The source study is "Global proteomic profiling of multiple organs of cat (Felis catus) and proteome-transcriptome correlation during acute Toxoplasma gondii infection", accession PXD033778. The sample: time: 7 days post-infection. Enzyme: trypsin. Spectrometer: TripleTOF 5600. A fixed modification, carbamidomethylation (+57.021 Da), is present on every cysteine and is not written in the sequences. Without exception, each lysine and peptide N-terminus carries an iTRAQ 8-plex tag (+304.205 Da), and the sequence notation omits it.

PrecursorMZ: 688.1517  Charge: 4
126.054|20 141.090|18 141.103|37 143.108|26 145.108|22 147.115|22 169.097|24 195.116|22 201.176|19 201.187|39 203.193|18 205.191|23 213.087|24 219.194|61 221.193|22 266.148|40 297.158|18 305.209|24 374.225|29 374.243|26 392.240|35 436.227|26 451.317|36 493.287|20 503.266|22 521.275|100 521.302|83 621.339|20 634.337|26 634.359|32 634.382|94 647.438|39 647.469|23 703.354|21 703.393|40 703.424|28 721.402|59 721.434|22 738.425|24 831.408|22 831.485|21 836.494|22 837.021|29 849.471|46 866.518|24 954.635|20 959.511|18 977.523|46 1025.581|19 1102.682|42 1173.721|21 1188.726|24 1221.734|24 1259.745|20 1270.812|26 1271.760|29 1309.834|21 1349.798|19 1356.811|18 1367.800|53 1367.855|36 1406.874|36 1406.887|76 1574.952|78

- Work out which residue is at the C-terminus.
  K, lysine.

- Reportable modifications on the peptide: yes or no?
  No, there is none to report.

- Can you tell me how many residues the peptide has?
  Peptide length = 20 residues.

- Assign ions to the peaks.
  451.317 [y1], 647.438 [y3], 954.635 [y6], 1309.834 [y9], 1406.874 [y10], 1574.952 [y12], 392.240 [b1], 634.382 [b3], 721.402 [b4], 849.471 [b5], 977.523 [b6], 703.393 [b4-H2O], 959.511 [b6-H2O], 493.287 [a2], 266.148 [int PPA]

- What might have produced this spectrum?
  1. SELSQQTPPAPAQRPPLPVK	99%

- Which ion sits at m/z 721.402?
  m/z 721.402, ion b4, the first 4 residues (SELS), charge 1+.

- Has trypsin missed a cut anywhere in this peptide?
  No missed sites.

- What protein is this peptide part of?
  phosphatidylinositol-3,4,5-trisphosphate 5-phosphatase (INPP5D, A0ABI8A194), residues 1130 to 1149.